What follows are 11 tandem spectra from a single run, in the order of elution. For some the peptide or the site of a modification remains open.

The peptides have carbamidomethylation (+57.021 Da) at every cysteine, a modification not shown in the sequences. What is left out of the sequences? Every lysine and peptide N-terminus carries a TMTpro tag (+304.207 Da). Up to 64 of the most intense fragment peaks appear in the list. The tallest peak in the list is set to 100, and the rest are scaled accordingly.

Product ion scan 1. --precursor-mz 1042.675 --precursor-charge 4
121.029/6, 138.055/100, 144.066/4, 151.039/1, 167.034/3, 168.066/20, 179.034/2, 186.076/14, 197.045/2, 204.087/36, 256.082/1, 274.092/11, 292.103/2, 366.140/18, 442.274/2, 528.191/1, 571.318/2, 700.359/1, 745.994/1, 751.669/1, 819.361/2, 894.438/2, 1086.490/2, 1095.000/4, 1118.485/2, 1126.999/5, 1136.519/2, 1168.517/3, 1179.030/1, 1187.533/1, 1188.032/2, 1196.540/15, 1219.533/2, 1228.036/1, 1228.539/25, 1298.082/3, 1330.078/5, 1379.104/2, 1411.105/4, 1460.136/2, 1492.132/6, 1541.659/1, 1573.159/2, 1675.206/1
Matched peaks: 138.055 ox HexNAc fragment | 144.066 ox HexNAc fragment | 168.066 ox HexNAc-2H2O | 186.076 ox HexNAc-H2O | 204.087 ox HexNAc | 274.092 ox NeuAc-H2O | 292.103 ox NeuAc | 366.140 ox HexHexNAc | 442.274 b1 | 528.191 ox Hex2HexNAc | 571.318 b2 | 700.359 b3 | 751.669 Y0³⁺ | 819.361 Y1³⁺ | 894.438 b5 | 1126.999 Y0²⁺ | 1228.539 Y1²⁺ | 1330.078 Y2²⁺ | 1411.105 Y3²⁺ | 1492.132 Y4²⁺ | 1573.159 Y5²⁺
Match: HEEGHM[Oxidation]LN[Glycan:HexNAc4Hex5NeuAc1]CTCFGQGR isolated at M+1 (good, 90%)
Molecular formula: C158[13C]7H261N33[15N]2O83S3
Backbone bonds with an ion: 4 of 15
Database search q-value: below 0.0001

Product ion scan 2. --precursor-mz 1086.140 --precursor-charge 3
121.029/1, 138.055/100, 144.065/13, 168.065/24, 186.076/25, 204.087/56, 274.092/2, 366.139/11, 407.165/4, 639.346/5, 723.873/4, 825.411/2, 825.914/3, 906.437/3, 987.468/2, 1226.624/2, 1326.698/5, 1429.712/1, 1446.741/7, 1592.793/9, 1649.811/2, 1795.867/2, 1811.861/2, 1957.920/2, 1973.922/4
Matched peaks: none
Match: no peptide assigned

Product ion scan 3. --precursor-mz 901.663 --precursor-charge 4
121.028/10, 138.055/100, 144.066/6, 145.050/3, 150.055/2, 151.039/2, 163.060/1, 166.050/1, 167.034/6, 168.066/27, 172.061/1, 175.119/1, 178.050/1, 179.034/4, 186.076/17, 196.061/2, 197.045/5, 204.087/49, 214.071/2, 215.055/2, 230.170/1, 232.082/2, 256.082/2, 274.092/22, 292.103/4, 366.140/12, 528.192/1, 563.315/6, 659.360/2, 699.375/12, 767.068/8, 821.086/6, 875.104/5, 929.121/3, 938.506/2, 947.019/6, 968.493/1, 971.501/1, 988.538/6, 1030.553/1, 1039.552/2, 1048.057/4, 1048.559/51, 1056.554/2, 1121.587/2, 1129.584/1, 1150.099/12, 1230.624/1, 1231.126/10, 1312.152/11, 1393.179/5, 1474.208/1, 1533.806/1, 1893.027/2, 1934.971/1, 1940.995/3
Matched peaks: 138.055 ox HexNAc fragment | 144.066 ox HexNAc fragment | 168.066 ox HexNAc-2H2O | 175.119 y1 | 186.076 ox HexNAc-H2O | 204.087 ox HexNAc | 274.092 ox NeuAc-H2O | 292.103 ox NeuAc | 366.140 ox HexHexNAc | 528.192 ox Hex2HexNAc | 563.315 y5 | 699.375 Y1³⁺ | 767.068 Y2³⁺ | 821.086 Y3³⁺ | 875.104 Y4³⁺ | 929.121 Y5³⁺ | 947.019 Y0²⁺ | 1048.559 Y1²⁺ | 1150.099 Y2²⁺ | 1231.126 Y3²⁺ | 1312.152 Y4²⁺ | 1393.179 Y5²⁺ | 1893.027 Y0
Match: YKNNSDISSTR with an N-glycan of about 1711 Da, composition not settled (good, 90%)

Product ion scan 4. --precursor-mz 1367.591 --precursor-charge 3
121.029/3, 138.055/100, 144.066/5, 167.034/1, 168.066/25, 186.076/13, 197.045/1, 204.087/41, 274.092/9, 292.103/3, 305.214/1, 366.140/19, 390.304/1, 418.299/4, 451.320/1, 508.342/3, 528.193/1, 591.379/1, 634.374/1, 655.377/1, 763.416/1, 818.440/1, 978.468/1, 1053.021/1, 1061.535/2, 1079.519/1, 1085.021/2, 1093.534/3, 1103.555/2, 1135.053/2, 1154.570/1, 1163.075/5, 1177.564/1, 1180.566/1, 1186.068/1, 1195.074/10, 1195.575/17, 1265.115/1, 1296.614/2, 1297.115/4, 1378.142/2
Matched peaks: 138.055 ox HexNAc fragment | 144.066 ox HexNAc fragment | 168.066 ox HexNAc-2H2O | 186.076 ox HexNAc-H2O | 204.087 ox HexNAc | 274.092 ox NeuAc-H2O | 292.103 ox NeuAc | 305.214 whole tag | 366.140 ox HexHexNAc | 390.304 a1 | 418.299 b1 | 451.320 y1 | 508.342 y2 | 528.193 ox Hex2HexNAc | 591.379 y3-CH4SO | 634.374 b3 | 655.377 y3 | 763.416 b4 | 818.440 y4 | 978.468 y5 | 1079.519 y6 | 1093.534 Y0²⁺ | 1180.566 y7 | 1195.074 Y1²⁺ | 1195.575 Y1²⁺+i | 1296.614 Y2²⁺ | 1297.115 Y2²⁺+i
Match: ISEEN[Glycan:HexNAc4Hex5NeuAc1]ETTCYM[Oxidation]GK isolated at M+1 (good, 90%)
Molecular formula: C152[13C]14H269N23[15N]4O86S2
Backbone bonds with an ion: 10 of 12
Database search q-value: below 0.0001

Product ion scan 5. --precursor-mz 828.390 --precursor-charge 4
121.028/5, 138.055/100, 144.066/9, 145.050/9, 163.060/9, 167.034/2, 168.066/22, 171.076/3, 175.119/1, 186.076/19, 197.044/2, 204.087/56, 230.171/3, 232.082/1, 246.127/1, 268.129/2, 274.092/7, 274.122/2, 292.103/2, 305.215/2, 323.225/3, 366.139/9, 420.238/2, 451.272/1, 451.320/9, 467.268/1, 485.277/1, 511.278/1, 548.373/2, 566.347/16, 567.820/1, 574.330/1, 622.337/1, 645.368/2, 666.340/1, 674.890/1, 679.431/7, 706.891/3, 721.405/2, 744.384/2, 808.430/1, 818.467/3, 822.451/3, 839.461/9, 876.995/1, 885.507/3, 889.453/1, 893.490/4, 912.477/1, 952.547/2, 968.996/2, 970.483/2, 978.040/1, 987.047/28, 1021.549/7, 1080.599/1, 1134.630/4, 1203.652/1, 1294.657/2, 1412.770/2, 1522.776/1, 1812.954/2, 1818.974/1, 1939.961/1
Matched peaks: 138.055 ox HexNAc fragment | 144.066 ox HexNAc fragment | 168.066 ox HexNAc-2H2O | 186.076 ox HexNAc-H2O | 204.087 ox HexNAc | 246.127 int. IC-CO | 274.122 int. IC | 305.215 whole tag | 366.139 ox HexHexNAc | 420.238 y4²⁺ | 451.320 y1 | 566.347 y2 | 666.340 Y5⁴⁺ | 679.431 y3 | 818.467 b5 | 839.461 y4 | 885.507 Y0²⁺ | 952.547 y5 | 987.047 Y1²⁺ | 1080.599 y6
Match: NVTAQICIDK carrying about 1541 Da of N-glycan of unsettled composition (good, 90%)

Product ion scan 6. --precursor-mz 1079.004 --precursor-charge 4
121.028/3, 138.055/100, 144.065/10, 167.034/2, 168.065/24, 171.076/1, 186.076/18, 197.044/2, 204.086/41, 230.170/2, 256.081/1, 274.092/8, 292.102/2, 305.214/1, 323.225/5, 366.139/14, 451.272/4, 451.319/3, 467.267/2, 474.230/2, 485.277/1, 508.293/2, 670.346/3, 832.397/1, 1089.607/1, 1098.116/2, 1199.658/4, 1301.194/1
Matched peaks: none
Match: unknown

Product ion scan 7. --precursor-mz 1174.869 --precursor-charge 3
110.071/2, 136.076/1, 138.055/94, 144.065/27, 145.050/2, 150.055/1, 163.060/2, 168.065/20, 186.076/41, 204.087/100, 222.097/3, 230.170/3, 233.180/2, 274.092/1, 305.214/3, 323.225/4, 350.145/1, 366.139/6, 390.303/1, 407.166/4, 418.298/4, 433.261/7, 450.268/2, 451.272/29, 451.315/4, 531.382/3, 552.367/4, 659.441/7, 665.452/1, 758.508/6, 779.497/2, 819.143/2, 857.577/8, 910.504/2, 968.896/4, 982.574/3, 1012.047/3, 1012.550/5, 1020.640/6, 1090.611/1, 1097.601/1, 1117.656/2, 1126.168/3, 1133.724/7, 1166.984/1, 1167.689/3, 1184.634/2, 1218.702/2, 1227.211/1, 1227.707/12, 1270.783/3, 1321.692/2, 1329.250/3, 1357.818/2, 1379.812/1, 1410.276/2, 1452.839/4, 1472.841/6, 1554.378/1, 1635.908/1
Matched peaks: none
Match: none found

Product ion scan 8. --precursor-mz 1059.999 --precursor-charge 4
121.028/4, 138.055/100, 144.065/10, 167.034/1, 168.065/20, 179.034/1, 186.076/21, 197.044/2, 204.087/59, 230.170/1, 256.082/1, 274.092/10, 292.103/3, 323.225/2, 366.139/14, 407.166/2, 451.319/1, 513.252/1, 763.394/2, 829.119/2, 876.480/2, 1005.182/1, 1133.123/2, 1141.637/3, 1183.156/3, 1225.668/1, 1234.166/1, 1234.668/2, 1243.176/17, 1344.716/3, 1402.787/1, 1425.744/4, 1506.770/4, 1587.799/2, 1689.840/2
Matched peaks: 138.055 ox HexNAc fragment | 144.065 ox HexNAc fragment | 168.065 ox HexNAc-2H2O | 186.076 ox HexNAc-H2O | 204.087 ox HexNAc | 274.092 ox NeuAc-H2O | 292.103 ox NeuAc | 366.139 ox HexHexNAc | 513.252 y4 | 763.394 y6 | 829.119 Y1³⁺ | 876.480 y7 | 1141.637 Y0²⁺ | 1243.176 Y1²⁺ | 1344.716 Y2²⁺ | 1402.787 y12 | 1425.744 Y3²⁺ | 1506.770 Y4²⁺ | 1587.799 Y5²⁺
Match: NSFN[Glycan:HexNAc5Hex4NeuAc1]ISNLLVLHLSHNR (good, 90%)
Molecular formula: C170[13C]7H287N35[15N]2O81
Backbone bonds with an ion: 4 of 16
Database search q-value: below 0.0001

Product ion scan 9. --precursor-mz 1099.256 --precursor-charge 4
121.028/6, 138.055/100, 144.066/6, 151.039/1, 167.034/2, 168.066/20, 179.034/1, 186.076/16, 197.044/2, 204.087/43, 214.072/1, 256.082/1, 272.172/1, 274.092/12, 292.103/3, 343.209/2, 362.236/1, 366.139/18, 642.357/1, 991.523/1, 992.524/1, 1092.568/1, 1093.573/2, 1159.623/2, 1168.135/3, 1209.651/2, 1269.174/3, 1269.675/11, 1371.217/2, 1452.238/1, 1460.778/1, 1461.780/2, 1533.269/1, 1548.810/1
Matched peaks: none
Match: no peptide assigned

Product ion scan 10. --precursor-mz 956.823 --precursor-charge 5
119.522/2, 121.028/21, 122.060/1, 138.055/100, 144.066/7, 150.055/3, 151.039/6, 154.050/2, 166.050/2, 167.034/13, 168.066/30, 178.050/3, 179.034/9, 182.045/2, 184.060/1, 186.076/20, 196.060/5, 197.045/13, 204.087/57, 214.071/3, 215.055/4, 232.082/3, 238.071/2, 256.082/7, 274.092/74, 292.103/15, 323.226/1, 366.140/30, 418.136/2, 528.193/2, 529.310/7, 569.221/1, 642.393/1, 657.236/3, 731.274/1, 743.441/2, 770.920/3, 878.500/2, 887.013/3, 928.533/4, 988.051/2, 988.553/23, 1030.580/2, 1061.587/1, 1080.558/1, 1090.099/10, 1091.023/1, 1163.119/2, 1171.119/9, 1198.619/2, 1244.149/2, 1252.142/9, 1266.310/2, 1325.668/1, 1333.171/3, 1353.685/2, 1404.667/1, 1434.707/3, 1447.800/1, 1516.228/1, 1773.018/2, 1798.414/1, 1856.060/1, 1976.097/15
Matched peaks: 138.055 ox HexNAc fragment | 144.066 ox HexNAc fragment | 168.066 ox HexNAc-2H2O | 186.076 ox HexNAc-H2O | 204.087 ox HexNAc | 274.092 ox NeuAc-H2O | 292.103 ox NeuAc | 366.140 ox HexHexNAc | 528.193 ox Hex2HexNAc | 529.310 y5 | 642.393 y6 | 657.236 ox HexHexNAcNeuAc | 743.441 y7 | 887.013 Y0²⁺ | 988.553 Y1²⁺ | 1030.580 b7 | 1061.587 Y1+Fuc²⁺ | 1090.099 Y2²⁺ | 1163.119 Y2+Fuc²⁺ | 1171.119 Y3²⁺ | 1252.142 Y4²⁺ | 1333.171 Y5²⁺ | 1773.018 Y0 | 1976.097 Y1
Match: VEAAQN[Glycan:HexNAc5Hex6Fuc1NeuAc3]LTLPGSLR (good, 90%)
Molecular formula: C186[13C]7H320N28[15N]2O107
Backbone bonds with an ion: 3 of 13
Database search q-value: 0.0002

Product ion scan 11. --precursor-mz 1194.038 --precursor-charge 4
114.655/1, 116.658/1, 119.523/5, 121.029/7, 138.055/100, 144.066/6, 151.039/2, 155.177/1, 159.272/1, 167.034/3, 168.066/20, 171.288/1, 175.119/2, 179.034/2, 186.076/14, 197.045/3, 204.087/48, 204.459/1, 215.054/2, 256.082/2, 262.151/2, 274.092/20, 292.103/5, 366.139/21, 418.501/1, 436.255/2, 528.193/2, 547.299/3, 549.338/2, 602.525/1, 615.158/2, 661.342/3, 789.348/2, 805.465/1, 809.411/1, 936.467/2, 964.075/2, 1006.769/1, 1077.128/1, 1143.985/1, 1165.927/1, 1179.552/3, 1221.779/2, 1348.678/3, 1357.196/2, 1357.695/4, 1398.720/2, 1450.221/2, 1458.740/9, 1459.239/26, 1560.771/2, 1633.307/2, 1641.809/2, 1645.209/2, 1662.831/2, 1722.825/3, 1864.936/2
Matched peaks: 138.055 ox HexNAc fragment | 144.066 ox HexNAc fragment | 168.066 ox HexNAc-2H2O | 175.119 y1 | 186.076 ox HexNAc-H2O | 204.087 ox HexNAc | 262.151 y2 | 274.092 ox NeuAc-H2O | 292.103 ox NeuAc | 366.139 ox HexHexNAc | 436.255 b1 | 528.193 ox Hex2HexNAc | 547.299 y4 | 549.338 b2 | 661.342 y5 | 936.467 y7 | 1179.552 y9 | 1357.196 Y0²⁺ | 1357.695 Y0²⁺+i | 1458.740 Y1²⁺ | 1459.239 Y1²⁺+i | 1633.307 Y2+Fuc²⁺ | 1662.831 y13
Match: MLNTSSLLEQLNEQFNWVSR, glycosylated (about 2060 Da of glycan, composition uncertain) (good, 90%)

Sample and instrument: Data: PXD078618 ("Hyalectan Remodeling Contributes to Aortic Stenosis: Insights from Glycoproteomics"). organism=Homo sapiens. The sample: material: aortic valve leaflet; extract: guanidine HCl extract, glycopeptide enriched (HILIC-Z); multiplexed groups: control valve, noncalcified and calcified regions of diseased valve, pooled reference. Cleaved with trypsin. Instrument: Orbitrap Ascend; fragmentation: HCD.